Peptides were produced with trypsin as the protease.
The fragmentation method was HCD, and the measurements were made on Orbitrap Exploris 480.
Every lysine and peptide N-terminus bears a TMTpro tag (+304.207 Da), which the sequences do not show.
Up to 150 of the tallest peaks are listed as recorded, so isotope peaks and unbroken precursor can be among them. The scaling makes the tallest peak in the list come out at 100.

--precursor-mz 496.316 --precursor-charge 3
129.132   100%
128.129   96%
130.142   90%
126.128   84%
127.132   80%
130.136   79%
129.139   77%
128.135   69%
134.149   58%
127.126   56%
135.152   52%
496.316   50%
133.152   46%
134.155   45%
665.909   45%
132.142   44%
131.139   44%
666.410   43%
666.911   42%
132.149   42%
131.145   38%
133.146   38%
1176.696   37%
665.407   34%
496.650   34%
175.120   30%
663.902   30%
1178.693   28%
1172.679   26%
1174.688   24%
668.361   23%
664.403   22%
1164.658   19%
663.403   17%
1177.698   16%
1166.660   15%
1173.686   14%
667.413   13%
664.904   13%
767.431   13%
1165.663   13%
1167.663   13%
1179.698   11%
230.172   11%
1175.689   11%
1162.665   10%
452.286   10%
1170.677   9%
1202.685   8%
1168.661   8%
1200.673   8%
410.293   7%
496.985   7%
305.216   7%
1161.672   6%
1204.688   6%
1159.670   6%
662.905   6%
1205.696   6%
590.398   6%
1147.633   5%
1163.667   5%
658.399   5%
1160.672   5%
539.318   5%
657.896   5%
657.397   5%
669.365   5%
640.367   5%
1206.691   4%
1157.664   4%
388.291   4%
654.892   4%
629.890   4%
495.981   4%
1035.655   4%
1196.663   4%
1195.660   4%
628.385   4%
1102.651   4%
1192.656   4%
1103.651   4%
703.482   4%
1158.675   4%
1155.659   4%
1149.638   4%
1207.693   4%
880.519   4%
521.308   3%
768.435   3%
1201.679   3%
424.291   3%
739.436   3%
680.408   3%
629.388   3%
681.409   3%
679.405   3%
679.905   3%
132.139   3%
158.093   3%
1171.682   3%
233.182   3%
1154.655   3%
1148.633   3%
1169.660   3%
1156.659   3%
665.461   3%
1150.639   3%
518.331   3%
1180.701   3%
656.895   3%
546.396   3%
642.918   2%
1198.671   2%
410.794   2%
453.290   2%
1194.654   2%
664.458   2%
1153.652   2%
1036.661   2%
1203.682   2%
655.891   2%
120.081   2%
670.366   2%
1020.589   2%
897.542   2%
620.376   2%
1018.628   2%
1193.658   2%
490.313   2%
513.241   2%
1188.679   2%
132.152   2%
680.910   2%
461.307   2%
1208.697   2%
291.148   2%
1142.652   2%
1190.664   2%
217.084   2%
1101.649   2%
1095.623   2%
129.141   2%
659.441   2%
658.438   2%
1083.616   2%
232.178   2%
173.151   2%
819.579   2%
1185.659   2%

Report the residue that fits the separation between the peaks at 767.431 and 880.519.
The interval measures 113.088 and matches leucine or isoleucine (L/I), residue mass 113.084.

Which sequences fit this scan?
FSEVLKR (0.98)

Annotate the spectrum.
129.13 is reporter ion, 128.13 is reporter ion, 130.14 is reporter ion, 126.13 is reporter ion, 127.13 is reporter ion, 130.14 is reporter ion, 129.14 is reporter ion, 128.14 is reporter ion, 134.15 is reporter ion, 127.13 is reporter ion, 135.15 is reporter ion, 496.32 is parent(3+), 133.15 is reporter ion, 134.16 is reporter ion, 132.14 is reporter ion, 131.14 is reporter ion, 132.15 is reporter ion, 131.15 is reporter ion, 133.15 is reporter ion, 496.65 is parent(3+) isotope, 175.12 is y_1, 668.36 is b_3, 767.43 is b_4, 452.29 is b_1, 410.29 is y_4(2+), 496.99 is parent(3+) 2nd isotope, 305.22 is tag ion, 590.40 is y_2-NH3, 539.32 is b_2, 669.37 is b_3 isotope, 640.37 is a_3, 1035.66 is y_6, 703.48 is y_3-NH3, 880.52 is b_5, 521.31 is b_2-H2O, 768.44 is b_4 isotope, 424.29 is a_1, 739.44 is a_4, 132.14 is reporter ion, 158.09 is y_1-NH3, 518.33 is y_6(2+), 410.79 is y_4(2+) isotope, 453.29 is b_1 isotope, 1036.66 is y_6 isotope, 120.08 is Imm-F, 670.37 is b_3 2nd isotope, 1018.63 is y_6-NH3, 490.31 is parent-H2O(3+), 132.15 is reporter ion, 129.14 is reporter ion, 819.58 is y_4